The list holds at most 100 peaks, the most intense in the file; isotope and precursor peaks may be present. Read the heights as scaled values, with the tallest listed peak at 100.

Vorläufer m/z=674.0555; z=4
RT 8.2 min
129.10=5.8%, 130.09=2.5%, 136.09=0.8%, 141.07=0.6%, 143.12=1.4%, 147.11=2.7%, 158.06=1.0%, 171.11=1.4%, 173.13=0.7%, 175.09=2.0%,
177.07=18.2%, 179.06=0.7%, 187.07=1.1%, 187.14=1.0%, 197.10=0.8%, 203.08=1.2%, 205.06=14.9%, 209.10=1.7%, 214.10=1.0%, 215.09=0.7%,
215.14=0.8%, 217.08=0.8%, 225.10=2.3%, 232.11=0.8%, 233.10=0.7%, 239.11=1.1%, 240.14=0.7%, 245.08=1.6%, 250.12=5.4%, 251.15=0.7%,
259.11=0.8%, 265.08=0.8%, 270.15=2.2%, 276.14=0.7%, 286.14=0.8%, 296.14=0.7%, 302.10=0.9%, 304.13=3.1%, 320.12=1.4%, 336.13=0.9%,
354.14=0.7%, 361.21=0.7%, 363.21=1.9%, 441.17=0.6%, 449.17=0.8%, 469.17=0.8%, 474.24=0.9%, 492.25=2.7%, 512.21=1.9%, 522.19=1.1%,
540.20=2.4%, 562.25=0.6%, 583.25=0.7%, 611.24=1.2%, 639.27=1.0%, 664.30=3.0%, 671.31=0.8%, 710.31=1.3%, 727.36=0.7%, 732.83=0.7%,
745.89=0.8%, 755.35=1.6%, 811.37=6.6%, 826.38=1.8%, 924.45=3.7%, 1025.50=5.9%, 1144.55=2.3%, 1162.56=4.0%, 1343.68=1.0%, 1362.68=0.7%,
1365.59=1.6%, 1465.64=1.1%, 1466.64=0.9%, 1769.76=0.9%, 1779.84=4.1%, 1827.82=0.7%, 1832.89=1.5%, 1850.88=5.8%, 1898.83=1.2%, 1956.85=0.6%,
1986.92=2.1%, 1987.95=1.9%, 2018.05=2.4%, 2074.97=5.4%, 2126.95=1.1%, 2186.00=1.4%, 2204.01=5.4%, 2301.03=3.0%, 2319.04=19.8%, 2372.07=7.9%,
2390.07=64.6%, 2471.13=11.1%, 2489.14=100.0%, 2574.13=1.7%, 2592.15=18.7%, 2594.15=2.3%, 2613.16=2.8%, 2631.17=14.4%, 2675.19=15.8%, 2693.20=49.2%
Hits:
- TCVADESHAGCEKSLHTLFGDELCK - 99%
Modifications: none; Bonds covered: 19 of 24; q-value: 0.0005; Residues whose order the peaks leave open: S7-H8, G10-E12, S14-L15, G20-D21
Assignments: 2489.14 y23+, 2390.07 y22+, 2693.20 prec+, 2319.04 y21+, 2592.15 y24+, 177.07 a2+, 205.06 b2+, 2471.13 y23-H2O+, 2372.07 y22-H2O+, 811.37 y7+, 1025.50 y9+, 1850.88 y17+, 129.10 y1-H2O+, 2074.97 y19+, 2204.01 y20+, 250.12 y2+, 1779.84 y16+, 1162.56 y10+, 924.45 y8+, 304.13 b3+, 664.30 y6+, 2301.03 y21-H2O+, 147.11 y1+, 492.25 y4+, 130.09 y1-NH3+, 1144.55 y10-H2O+, 225.10 internal SH, 175.09 internal CV-CO, 363.21 y3+, 209.10 internal HA, 2574.13 y24-H2O+, 245.08 internal DE, 2186.00 y20-H2O+, 143.12 internal VA-CO, 320.12 internal FGD, 171.11 internal VA, 203.08 internal CV, 239.11 internal HT, 187.07 internal AD, 187.14 internal TL-CO, 474.24 y4-H2O+, 336.13 internal ESH-H2O, 1769.76 b17+, 302.10 internal GDE, 469.17 internal DESH, 232.11 y2-H2O+, 215.14 internal TL, 197.10 internal SH-CO, 217.08 internal ES, 449.17 internal FGDE, 745.89 y13++, 276.14 a3+, 233.10 y2-NH3+, 251.15 internal LH, 1362.68 y12+, 296.14 internal SHA, 354.14 internal ESH

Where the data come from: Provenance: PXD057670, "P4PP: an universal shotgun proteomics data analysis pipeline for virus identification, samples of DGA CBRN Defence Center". The protease used was trypsin. Acquisition instrument: Q Exactive.